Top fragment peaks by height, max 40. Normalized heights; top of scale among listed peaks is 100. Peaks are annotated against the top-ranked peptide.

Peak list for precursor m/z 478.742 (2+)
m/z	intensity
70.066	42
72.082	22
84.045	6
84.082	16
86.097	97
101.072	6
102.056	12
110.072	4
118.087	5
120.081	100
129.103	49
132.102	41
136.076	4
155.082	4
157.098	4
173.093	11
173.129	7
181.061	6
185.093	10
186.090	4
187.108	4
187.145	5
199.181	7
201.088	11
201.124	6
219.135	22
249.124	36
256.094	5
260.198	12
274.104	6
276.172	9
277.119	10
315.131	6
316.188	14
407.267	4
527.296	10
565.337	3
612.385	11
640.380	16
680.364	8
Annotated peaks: imm E-H2O at 84.045 | imm K-NH3 at 84.082 | imm L/I at 86.097 | imm E at 102.056 | imm F at 120.081 | y1 at 132.102 | a2 at 249.124 | int. DGT-H2O at 256.094 | y2 at 260.198 | int. DGT at 274.104 | int. FK at 276.172 | b2 at 277.119 | y3 at 407.267 | y5 at 565.337 | y6 at 680.364
Putative peptide: FEDGTFKL
Conf.: 98%
Alternative assignments: none
Elemental formula: C45H65N9O14; Monoisotopic mass: 955.4651 Da; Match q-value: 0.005; Observed mass: 955.469 Da; Order taken from the database: F1-E2, G4-T5

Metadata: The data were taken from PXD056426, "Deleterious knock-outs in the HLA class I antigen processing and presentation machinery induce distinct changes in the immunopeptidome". Taxon: Homo sapiens. Experimental condition: strain: HAP1; material: cultured cells; extract: HLA class I immunopeptides (W6/32 immunoprecipitation). No protease step here; the peptides were measured undigested. Acquisition details: instrument Q Exactive HF, fragmentation HCD.